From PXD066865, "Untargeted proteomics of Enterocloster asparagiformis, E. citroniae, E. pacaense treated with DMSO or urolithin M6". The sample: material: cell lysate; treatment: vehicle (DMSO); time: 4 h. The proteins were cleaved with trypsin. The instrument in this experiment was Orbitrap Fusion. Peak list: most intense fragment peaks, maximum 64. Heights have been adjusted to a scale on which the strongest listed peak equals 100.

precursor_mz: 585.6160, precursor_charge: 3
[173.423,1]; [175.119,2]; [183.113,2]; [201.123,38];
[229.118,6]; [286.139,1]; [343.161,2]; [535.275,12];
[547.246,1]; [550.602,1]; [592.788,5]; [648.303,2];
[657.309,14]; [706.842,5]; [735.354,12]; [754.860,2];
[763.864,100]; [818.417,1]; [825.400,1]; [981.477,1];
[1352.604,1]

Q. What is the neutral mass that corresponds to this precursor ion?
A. In daltons, 1753.826, from (m/z − 1.00728) × 3.

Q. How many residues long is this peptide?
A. Its length is 15 residues.

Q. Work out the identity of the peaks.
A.
- 175.119: y1 +R
- 535.275: y8(2+)
- 592.788: y9(2+) +D
- 657.309: y10(2+) +E
- 706.842: y11(2+) +V
- 735.354: y12(2+) +G
- 763.864: y13(2+) +G
- 229.118: b2 +DL
- 286.139: b3 +G
- 343.161: b4 +G
- 818.417: y6-17
- 981.477: y7-17
- 648.303: y10-18(2+)
- 754.860: y13-18(2+)
- 201.123: a2

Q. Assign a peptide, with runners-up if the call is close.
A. {"DLGGVEDAYEEVFRR": 0.99}